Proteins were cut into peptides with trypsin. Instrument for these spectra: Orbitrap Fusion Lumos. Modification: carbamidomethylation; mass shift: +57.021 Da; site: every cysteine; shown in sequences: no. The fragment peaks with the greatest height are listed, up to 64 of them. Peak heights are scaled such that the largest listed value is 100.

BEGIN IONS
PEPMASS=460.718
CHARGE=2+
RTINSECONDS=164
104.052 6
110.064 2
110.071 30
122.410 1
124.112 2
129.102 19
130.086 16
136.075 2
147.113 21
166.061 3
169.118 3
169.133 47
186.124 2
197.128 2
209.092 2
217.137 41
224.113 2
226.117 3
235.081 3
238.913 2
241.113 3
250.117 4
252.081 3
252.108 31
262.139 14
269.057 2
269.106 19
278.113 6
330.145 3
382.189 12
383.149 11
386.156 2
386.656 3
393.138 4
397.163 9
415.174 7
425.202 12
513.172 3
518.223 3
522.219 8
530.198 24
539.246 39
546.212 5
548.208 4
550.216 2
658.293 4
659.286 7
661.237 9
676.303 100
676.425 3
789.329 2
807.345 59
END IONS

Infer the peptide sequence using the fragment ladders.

From precursor m/z 460.718 and charge 2+, the neutral mass comes to 919.421 Da.

Beginning at water plus a proton (19.018), read the y ions from the C-terminus:
y1 147.113: +128.095 = K
y2 262.139: +115.026 = D
y3 425.202: +163.063 = Y
y4 539.246: +114.044 = N
y5 676.303: +137.057 = H
y6 807.345: +131.042 = M
Difference between MH+ and the last y ion: 113.08 = L/I

b ions in order from the N-terminus, measured from a proton (1.007):
b ion 382.189: +381.182 = a gap, left open
b ion 659.286: +277.097 = possibly N + Y
(MH+ - H2O) less the final b ion: 243.13 = possibly D + K, or R + S

The matched sequence, IMHNYDK, has a theoretical mass of 919.422 Da. The mass differences alone cannot distinguish L from I.

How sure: very high
Labelled peaks: M immonium 104.052; H immonium 110.071; y1-H2O 129.102; y1-NH3 130.086; Y immonium 136.075; y1 147.113; a2 217.137; HN-CO internal 224.113; MH-CO internal 241.113; NY-CO internal 250.117; HN internal 252.108; y2 262.139; MH internal 269.106; NY internal 278.113; y5-NH3++ 330.145; b3 382.189; MHN internal 383.149; NYD internal 393.138; HNY internal 415.174; y3 425.202; y4-NH3 522.219; HNYD internal 530.198; y4 539.246; MHNY internal 546.212; y5-H2O 658.293; b5 659.286; y5 676.303; y6-H2O 789.329; y6 807.345